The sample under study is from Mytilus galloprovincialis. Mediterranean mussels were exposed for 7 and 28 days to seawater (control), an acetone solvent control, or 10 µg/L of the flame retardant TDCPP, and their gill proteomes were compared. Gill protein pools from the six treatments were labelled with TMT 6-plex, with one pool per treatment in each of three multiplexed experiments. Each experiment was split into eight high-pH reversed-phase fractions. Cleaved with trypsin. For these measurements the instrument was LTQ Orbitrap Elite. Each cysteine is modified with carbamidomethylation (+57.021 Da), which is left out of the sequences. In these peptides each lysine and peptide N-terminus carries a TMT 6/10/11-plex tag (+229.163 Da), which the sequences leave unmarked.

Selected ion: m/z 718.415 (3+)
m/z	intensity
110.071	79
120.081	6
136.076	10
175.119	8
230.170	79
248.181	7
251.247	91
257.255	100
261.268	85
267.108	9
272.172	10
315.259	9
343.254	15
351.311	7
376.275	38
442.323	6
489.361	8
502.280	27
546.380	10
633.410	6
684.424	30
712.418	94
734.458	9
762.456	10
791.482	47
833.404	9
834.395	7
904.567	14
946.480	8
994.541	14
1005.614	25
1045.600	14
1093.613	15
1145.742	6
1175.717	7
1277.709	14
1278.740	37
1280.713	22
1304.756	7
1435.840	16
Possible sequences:
- GNTPLHEAVTLGTSGLK (confidence 0.99)
PTMs: only the fixed ones
Chemical formula: C89[13C]8H163N23[15N]2O29
Calculated monoisotopic mass: 2152.2258 Da
Intensity explained: 47%
Bonds covered: 12 of 16
Source protein: GH29D-like beta-sandwich domain-containing protein (MGAL_10B052895, A0A8B6BV77)
Residues: 582-598
Organism: Mytilus galloprovincialis
Stretches of unproven order: G1-T3, P4-L5, A8-V9
Fragment annotation:
y1: 376.275
y2: 489.361
y3: 546.380
y4: 633.410
y5: 734.458
y6: 791.482
y7: 904.567
y8: 1005.614
y10: 1175.717
y11: 1304.756
b3: 502.280
b5: 712.418
a5: 684.424
Imm-H: 110.071
intact tag: 230.170